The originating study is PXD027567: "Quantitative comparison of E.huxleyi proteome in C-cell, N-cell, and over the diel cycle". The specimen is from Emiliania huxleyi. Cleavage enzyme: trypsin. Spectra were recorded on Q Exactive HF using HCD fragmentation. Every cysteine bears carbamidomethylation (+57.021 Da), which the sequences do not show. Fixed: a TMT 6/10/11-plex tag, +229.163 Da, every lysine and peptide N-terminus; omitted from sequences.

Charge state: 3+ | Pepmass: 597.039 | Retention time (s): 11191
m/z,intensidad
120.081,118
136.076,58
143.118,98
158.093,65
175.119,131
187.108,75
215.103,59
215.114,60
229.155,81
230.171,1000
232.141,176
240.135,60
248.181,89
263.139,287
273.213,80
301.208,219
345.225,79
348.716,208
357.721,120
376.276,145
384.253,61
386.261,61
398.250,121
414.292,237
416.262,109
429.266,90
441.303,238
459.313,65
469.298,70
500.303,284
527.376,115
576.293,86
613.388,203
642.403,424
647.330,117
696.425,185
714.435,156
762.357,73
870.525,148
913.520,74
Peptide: AAGALTVGVVTKPF
Chance of being right: 99%
Bonds covered: 7 of 13; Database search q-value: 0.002; Residues the ladder does not order: A2-G3, V7-G8, V9-K12, P13-F14
Labelled peaks:
y2 263.139
b1 301.208
b3 429.266
b4 500.303
b5 613.388
b6 714.435
b8 870.525
b6-H2O 696.425
a1 273.213
Imm-F 120.081
whole tag 230.171